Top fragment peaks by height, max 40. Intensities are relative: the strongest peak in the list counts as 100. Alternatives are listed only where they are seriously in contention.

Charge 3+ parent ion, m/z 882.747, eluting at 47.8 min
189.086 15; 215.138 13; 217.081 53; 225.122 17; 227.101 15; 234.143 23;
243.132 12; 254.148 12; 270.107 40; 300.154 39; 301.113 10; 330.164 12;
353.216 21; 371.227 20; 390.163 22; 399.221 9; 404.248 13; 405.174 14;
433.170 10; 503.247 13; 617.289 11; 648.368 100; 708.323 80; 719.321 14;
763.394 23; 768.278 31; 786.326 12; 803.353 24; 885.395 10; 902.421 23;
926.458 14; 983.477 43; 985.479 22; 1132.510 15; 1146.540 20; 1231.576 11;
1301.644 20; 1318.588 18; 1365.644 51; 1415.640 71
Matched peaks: {"y2+": 234.143, "y4+": 404.248, "y6+": 648.368, "y7+": 763.394, "y8+": 926.458, "y9+": 983.477, "y10+": 1146.540, "y12+": 1318.588, "y13+": 1415.640, "y13++": 708.323, "b2+": 217.081, "b3+": 330.164, "b6+": 719.321, "b10+": 1132.510, "b11+": 1231.576, "a2+": 189.086, "int. EI-CO": 215.138, "int. EI-H2O": 225.122, "int. PE": 227.101, "int. EI": 243.132, "int. VPG": 254.148, "int. PGD": 270.107, "int. NGE": 301.113, "int. PEY": 390.163, "int. PGDY": 433.170, "int. IPEY": 503.247, "int. PEYLN": 617.289}
First choice: SEIPEYLNGEVPGDYGYDPFGLSK
Certainty: confident, 99%
Modifications: none
Formula: C121H172N26O41
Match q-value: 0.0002
Precursor neutral mass: 2645.219 Da

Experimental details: Sample origin: Nicotiana benthamiana. The sample: material: leaf; treatment: biotin labelling; time: 30 min; extract: streptavidin enrichment of biotinylated proteins. Digested with trypsin. For these measurements the instrument was Q Exactive and fragmentation was done by HCD.